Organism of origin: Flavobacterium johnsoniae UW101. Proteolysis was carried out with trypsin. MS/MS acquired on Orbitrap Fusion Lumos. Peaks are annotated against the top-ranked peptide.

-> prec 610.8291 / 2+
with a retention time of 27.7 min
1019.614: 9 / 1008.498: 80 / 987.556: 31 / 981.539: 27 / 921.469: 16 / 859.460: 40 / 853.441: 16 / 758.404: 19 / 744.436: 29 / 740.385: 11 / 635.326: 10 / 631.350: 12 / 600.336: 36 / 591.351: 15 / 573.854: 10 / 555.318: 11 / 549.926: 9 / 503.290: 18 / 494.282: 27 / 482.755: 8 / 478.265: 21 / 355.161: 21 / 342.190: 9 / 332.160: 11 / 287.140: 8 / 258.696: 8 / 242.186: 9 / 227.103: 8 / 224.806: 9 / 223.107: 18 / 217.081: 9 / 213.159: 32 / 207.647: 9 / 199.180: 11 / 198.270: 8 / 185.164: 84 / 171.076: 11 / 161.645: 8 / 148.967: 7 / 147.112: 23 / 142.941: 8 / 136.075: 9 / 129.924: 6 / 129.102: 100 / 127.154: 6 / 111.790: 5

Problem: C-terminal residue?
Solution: Lysine, written K.

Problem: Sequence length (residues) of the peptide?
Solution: It has 11 residues.

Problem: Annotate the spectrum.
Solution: 129.102 (y1-H2O); 136.075 (immonium Y); 147.112 (y1); 185.164 (a2); 213.159 (b2); 342.190 (y6-H2O++); 355.161 (int PEQ); 503.290 (y4); 600.336 (y5); 740.385 (y7-H2O); 758.404 (y7); 921.469 (y8); 1008.498 (y9)

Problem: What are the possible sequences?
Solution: IVSYGTPEQVK
ID confidence: high, 99%
Apparently also in the isolation window: SM(ox)KDIQGALSR (2+, m/z 611.31): 631.350 (y6); 744.436 (y7); 859.460 (y8); 987.556 (y9)